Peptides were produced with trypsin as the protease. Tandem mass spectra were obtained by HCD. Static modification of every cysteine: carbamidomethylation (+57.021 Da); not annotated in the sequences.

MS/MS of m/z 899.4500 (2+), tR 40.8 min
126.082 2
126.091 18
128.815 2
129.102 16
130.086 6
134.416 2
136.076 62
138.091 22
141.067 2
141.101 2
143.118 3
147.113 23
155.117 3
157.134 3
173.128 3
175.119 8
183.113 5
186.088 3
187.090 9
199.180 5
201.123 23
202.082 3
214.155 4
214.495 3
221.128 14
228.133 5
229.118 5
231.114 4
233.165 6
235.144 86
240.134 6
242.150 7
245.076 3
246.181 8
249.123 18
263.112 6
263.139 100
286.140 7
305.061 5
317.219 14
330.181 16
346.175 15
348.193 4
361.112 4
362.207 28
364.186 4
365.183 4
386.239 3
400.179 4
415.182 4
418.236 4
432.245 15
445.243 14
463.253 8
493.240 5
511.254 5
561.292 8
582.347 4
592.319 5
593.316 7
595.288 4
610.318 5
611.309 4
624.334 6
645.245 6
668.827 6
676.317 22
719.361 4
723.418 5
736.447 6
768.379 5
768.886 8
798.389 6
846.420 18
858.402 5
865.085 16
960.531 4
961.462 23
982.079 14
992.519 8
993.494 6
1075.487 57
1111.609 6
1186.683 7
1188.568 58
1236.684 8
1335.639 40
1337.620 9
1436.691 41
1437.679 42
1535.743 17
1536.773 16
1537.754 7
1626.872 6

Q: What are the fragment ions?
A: 147.113 y1+ +K, 246.181 y2+ +V, 317.219 y3+ +A, 432.245 y4+ +D, 561.292 y5+ +E, 676.317 y6+ +D, 846.420 y7+ +K(+42.01), 961.462 y8+ +D, 1075.487 y9+ +N, 1188.568 y10+ +L, 1335.639 y11+ +F, 1436.691 y12+ +T, 1535.743 y13+ +V, 768.379 y13++, 263.139 b2+ +VY, 362.207 b3+ +V, 463.253 b4+ +T, 610.318 b5+ +F, 723.418 b6+ +L, 129.102 y1-H2O+, 130.086 y1-NH3+, 445.243 b4-H2O+, 592.319 b5-H2O+, 235.144 a2+, 173.128 VT-CO internal, 183.113 VT-H2O internal, 201.123 VT internal, 221.128 TF-CO internal, 228.133 LN internal, 231.114 TF-H2O internal, 245.076 DE internal, 249.123 TF internal, 286.140 DK(+42.01) internal, 330.181 VTF-H2O internal, 346.175 YVT-H2O internal, 348.193 VTF internal, 364.186 YVT internal, 415.182 K(+42.01)DE internal, 511.254 YVTF internal, 126.091 K(ac)-NH3 immonium, 136.076 Y immonium, 143.118 K(ac) immonium, 768.886 y13++ M+1

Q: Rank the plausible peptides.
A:
1. VYVTFLNDK(+42.01)DEDAVK [0.90]